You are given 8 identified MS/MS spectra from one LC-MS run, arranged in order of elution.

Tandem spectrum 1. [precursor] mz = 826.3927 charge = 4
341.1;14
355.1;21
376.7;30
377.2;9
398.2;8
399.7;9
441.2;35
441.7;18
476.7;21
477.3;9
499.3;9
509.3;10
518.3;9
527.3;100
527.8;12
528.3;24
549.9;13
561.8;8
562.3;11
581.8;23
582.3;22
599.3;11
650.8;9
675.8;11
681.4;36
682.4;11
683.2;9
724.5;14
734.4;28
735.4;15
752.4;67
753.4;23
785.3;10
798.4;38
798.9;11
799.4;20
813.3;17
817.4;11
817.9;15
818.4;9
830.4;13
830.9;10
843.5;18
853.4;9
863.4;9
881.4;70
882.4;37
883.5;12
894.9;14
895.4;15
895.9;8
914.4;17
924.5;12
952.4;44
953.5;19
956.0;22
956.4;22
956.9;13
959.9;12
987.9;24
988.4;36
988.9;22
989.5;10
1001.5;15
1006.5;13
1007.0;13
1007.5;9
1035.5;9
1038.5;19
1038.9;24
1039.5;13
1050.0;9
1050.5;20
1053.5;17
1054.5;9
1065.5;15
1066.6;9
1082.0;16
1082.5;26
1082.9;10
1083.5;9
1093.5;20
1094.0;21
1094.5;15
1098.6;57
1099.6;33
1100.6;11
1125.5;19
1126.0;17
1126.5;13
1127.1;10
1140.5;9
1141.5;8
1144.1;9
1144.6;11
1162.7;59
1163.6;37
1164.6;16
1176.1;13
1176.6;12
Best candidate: ARVAEPGAEATSSTGEESGSEHPPAVPM(+15.99)HNKR - 0.98
Interpreted peaks: 376.7 [b8^2+], 398.2 [b4], 441.2 [b9^2+], 509.3 [b5-H2O], 527.3 [b5], 681.4 [b7], 682.4 [b7 13C], 734.4 [b8-H2O], 752.4 [b8], 753.4 [b8 13C], 798.4 [y6], 863.4 [b9-H2O], 881.4 [b9], 882.4 [b9 13C], 952.4 [b10], 953.5 [b10 13C], 988.4 [y18^2+], 1035.5 [b11-H2O], 1038.5 [y19^2+], 1053.5 [b11], 1054.5 [b11 13C], 1065.5 [y9], 1066.6 [y9 13C], 1082.0 [y20^2+], 1125.5 [y21^2+], 1140.5 [b12], 1141.5 [b12 13C], 1162.7 [y10], 1163.6 [y10 13C], 1176.1 [y22^2+]

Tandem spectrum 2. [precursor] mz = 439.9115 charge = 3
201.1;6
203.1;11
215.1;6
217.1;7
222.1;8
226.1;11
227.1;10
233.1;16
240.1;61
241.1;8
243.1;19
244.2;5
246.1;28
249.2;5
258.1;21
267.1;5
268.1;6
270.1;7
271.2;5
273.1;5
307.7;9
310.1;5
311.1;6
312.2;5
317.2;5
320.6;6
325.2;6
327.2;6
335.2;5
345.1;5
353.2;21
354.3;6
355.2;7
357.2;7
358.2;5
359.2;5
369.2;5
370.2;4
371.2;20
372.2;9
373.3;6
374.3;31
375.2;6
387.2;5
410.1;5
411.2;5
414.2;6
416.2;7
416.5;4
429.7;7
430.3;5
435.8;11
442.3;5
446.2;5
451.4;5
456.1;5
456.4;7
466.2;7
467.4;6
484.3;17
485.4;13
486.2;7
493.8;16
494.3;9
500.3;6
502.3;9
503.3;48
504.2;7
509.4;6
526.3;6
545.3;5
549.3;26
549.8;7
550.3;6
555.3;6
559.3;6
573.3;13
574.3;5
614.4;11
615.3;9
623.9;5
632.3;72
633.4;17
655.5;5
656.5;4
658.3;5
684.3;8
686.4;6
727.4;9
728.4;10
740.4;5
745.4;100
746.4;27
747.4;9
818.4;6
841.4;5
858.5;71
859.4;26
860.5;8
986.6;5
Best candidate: AMEKILEEKAR - 0.99
Interpreted peaks: 203.1 [b2], 246.1 [y2], 307.7 [y5-H2O^2+], 374.3 [y3], 375.2 [y3 13C], 429.7 [y7^2+], 493.8 [y8^2+], 503.3 [y4], 504.2 [y4 13C], 549.3 [y9-H2O^2+], 573.3 [b5], 574.3 [b5 13C], 614.4 [y5-H2O], 623.9 [y10^2+], 632.3 [y5], 633.4 [y5 13C], 686.4 [b6], 727.4 [y6-H2O], 728.4 [y6-NH3], 745.4 [y6], 746.4 [y6 13C], 858.5 [y7], 859.4 [y7 13C], 986.6 [y8]

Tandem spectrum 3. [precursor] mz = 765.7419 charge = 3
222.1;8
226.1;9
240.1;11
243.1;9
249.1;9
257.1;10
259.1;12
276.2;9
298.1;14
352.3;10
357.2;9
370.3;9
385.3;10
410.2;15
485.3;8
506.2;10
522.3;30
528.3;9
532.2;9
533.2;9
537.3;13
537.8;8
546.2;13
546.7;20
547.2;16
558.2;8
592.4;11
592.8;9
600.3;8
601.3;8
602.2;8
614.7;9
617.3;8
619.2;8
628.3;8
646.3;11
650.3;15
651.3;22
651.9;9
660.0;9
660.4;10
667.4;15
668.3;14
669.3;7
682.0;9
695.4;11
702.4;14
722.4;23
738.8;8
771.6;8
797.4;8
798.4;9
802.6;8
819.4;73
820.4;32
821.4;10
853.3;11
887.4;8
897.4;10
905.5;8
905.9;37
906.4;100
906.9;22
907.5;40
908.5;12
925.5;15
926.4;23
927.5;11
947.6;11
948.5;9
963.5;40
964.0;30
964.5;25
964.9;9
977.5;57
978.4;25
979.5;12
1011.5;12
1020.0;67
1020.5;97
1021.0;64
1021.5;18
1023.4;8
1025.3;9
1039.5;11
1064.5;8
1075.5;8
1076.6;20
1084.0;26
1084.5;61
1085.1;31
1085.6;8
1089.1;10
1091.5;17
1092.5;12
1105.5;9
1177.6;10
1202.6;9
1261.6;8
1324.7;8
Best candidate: KKIDSQRDFTVASPAEFVTR - 0.99
Interpreted peaks: 240.1 [b2-NH3], 257.1 [b2], 259.1 [y2-NH3], 276.2 [y2], 352.3 [b3-H2O], 357.2 [y3-H2O], 370.3 [b3], 410.2 [y7^2+], 485.3 [b4], 522.3 [y4], 651.3 [y5], 660.0 [b11^2+], 695.4 [b12^2+], 722.4 [y6], 738.8 [b13^2+], 798.4 [y14^2+], 819.4 [y7], 820.4 [y7 13C], 905.9 [y16^2+], 906.4 [y8], 963.5 [y17^2+], 977.5 [y9], 978.4 [y9 13C], 1020.5 [y18^2+], 1076.6 [y10], 1084.5 [y19^2+], 1177.6 [y11], 1324.7 [y12]

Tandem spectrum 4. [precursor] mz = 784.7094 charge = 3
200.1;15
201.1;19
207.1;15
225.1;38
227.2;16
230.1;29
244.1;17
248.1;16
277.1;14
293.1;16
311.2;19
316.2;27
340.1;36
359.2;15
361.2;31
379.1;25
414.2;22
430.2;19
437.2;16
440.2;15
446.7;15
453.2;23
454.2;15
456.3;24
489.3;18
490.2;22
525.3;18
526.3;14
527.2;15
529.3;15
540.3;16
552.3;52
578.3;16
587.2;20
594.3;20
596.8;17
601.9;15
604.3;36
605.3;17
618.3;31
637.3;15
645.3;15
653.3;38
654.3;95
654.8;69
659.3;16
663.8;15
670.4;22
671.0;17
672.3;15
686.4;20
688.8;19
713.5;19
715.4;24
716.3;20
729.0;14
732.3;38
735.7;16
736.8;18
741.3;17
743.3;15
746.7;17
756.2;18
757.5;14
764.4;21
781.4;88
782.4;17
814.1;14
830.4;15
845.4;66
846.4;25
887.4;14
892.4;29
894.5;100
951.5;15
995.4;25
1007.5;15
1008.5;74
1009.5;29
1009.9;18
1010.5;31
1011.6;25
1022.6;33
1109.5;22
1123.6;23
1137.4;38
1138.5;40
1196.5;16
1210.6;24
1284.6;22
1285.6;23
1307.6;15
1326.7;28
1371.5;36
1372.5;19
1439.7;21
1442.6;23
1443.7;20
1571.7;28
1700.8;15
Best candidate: HSDLVTKEASFEYLQNEGER - 0.99
Interpreted peaks: 207.1 [b2-H2O], 225.1 [b2], 227.2 [b4^2+], 340.1 [b3], 361.2 [y3], 453.2 [b4], 490.2 [y4], 552.3 [b5], 587.2 [y5-NH3], 604.3 [y5], 605.3 [y5 13C], 653.3 [b6], 663.8 [b12-H2O^2+], 686.4 [y11^2+], 732.3 [y6], 781.4 [b7], 782.4 [b7 13C], 845.4 [y7], 846.4 [y7 13C], 1007.5 [y17^2+], 1008.5 [y8], 1009.5 [y8 13C], 1137.4 [y9], 1284.6 [y10], 1371.5 [y11], 1372.5 [y11 13C], 1442.6 [y12], 1443.7 [y12 13C], 1571.7 [y13]

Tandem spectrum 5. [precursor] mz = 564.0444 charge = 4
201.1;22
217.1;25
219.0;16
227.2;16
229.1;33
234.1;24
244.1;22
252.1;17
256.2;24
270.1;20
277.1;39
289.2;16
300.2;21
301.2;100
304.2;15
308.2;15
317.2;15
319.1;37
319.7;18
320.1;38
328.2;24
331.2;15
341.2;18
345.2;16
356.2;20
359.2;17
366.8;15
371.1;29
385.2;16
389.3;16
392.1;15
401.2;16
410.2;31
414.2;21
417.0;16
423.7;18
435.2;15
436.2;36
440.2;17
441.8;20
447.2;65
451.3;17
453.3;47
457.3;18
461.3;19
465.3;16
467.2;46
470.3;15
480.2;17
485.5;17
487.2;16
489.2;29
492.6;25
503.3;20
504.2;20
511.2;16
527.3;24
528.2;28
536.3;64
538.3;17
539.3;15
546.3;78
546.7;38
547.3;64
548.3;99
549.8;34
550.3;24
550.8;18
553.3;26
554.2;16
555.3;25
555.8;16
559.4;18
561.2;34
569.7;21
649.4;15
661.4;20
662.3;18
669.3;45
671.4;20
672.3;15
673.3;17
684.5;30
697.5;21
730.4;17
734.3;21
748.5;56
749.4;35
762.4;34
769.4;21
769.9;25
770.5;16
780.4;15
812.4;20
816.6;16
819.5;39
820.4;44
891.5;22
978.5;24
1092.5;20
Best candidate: AFM(+15.99)ESPKQILDSAASLTGSKR - 0.90
Interpreted peaks: 201.1 [b2-H2O], 219.0 [b2], 410.2 [y8^2+], 447.2 [y4], 546.7 [y11^2+], 548.3 [y5], 661.4 [y6], 748.5 [y7], 749.4 [y7 13C], 819.5 [y8], 1092.5 [y11]

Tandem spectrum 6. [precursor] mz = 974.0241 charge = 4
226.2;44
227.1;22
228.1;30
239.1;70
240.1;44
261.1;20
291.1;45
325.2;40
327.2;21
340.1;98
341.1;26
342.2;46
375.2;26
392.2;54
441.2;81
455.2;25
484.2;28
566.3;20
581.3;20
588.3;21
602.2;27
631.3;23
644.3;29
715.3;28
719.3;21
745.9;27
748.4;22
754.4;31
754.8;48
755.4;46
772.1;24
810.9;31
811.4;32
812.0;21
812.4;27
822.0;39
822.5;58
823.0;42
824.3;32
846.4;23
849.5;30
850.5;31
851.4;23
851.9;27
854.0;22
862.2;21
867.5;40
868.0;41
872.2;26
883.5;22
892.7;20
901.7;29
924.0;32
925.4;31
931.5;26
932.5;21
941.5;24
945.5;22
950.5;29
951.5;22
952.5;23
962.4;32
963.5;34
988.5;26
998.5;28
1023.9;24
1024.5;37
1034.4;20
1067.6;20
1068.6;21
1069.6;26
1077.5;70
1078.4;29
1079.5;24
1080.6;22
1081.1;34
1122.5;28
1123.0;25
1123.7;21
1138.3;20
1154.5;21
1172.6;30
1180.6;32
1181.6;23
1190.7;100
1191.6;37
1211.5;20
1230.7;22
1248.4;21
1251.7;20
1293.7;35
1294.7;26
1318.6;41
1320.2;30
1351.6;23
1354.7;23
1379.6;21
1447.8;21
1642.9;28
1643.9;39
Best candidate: AMHTPKPSVGEEKDIIIFVGTPVQKLDLTENLTGSK - 0.99
Interpreted peaks: 291.1 [y3], 340.1 [b3], 375.2 [y4-NH3 or y7^2+], 392.2 [y4], 441.2 [b4], 748.4 [y7], 754.8 [b14^2+], 811.4 [b15^2+], 822.0 [y15^2+], 849.5 [y8], 850.5 [b8], 867.5 [b16^2+], 924.0 [b17^2+], 931.5 [b9-H2O], 945.5 [y9-NH3], 950.5 [y18^2+], 962.4 [y9], 963.5 [y26^3+], 988.5 [b10-H2O or b18-H2O^2+], 1024.5 [y19^2+], 1077.5 [y10], 1078.4 [y10 13C], 1081.1 [y20^2+], 1172.6 [y11-H2O], 1190.7 [y11], 1191.6 [y11 13C], 1251.7 [y23^2+], 1318.6 [y12], 1379.6 [y25^2+], 1642.9 [y15]

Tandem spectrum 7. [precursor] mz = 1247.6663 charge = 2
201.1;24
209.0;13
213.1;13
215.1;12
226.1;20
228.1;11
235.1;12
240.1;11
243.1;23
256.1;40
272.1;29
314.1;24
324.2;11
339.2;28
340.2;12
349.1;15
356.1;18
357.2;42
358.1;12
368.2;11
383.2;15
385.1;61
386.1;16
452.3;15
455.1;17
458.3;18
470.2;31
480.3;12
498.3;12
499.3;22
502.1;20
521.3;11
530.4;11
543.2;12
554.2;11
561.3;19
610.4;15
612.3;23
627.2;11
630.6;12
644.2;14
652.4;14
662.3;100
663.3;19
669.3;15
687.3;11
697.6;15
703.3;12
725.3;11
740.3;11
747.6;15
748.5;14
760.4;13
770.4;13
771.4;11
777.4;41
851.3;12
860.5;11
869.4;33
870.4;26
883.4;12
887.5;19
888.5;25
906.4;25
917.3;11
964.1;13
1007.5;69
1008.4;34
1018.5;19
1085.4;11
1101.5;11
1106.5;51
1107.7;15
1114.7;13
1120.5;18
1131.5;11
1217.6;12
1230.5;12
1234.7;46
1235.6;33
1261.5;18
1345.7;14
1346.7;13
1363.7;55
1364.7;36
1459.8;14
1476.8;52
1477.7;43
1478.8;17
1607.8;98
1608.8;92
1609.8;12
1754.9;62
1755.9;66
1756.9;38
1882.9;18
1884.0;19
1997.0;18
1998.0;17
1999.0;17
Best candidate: LAAELNKFMLEKVTEDTSSVLR - 0.99
Interpreted peaks: 228.1 [a3], 256.1 [b3], 357.2 [a4], 385.1 [b4], 386.1 [b4 13C], 470.2 [a5], 480.3 [b5-H2O], 498.3 [b5], 561.3 [y5], 612.3 [b6], 662.3 [y6], 663.3 [y6 13C], 740.3 [b7], 760.4 [y7-NH3], 777.4 [y7], 869.4 [b8-H2O], 887.5 [b8], 906.4 [y8], 1007.5 [y9], 1008.4 [y9 13C], 1018.5 [b9], 1106.5 [y10], 1107.7 [y10 13C], 1114.7 [b10-NH3], 1131.5 [b10], 1217.6 [y11-NH3], 1234.7 [y11], 1235.6 [y11 13C], 1345.7 [y12-H2O], 1363.7 [y12], 1364.7 [y12 13C], 1459.8 [a13 or y13-NH3], 1476.8 [y13], 1477.7 [y13 13C], 1607.8 [y14], 1608.8 [y14 13C], 1754.9 [y15], 1755.9 [y15 13C], 1882.9 [y16], 1884.0 [y16 13C], 1997.0 [y17], 1998.0 [y17 13C]

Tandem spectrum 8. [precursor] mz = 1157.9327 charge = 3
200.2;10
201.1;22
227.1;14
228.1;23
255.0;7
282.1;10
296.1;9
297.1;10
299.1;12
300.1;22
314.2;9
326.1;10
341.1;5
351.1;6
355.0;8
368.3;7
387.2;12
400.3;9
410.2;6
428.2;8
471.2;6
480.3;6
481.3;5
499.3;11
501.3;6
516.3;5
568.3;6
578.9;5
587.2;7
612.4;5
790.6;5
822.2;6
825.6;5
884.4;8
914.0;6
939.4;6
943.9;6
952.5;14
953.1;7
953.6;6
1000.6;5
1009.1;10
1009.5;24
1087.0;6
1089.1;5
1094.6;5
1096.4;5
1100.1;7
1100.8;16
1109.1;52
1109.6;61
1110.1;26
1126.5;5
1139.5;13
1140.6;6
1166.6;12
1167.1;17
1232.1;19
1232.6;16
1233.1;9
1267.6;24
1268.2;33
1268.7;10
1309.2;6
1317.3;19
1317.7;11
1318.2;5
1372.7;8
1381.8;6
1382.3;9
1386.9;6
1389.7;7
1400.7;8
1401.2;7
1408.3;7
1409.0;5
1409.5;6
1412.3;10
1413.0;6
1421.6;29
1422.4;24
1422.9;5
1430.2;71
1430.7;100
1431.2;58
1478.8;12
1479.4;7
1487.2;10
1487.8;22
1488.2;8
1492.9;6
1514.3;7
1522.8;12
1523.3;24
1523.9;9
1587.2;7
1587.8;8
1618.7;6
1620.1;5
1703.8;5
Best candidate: SLVQANPEVAMDSIIHMTQHISPTQRAEVIR - 0.99
Interpreted peaks: 201.1 [b2], 282.1 [b3-H2O], 300.1 [b3], 387.2 [y3], 400.3 [a4], 410.2 [b4-H2O], 428.2 [b4], 499.3 [b5], 516.3 [y4], 578.9 [y10^2+], 587.2 [y5], 952.5 [y16^2+], 1009.1 [y17^2+], 1009.5 [b10], 1109.1 [y19^2+], 1139.5 [y10-NH3], 1166.6 [y20^2+], 1232.1 [y21^2+], 1267.6 [y22^2+], 1317.3 [y23^2+], 1372.7 [y24-H2O^2+], 1381.8 [y24^2+], 1430.7 [y25^2+], 1487.2 [y26^2+], 1522.8 [y27^2+]

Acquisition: organism=Homo sapiens. Conditions of this sample: strain: HEK293A; material: cells; genotype: co-transfected NTD-RRP1B and CTD-PP1g split TurboID; treatment: biotin labeling; time: 4 h biotin labeling; extract: streptavidin affinity purification, on-bead digestion. Digestion: trypsin. Acquisition: HCD on LTQ Orbitrap. Fragment tolerance: 0.5 m/z.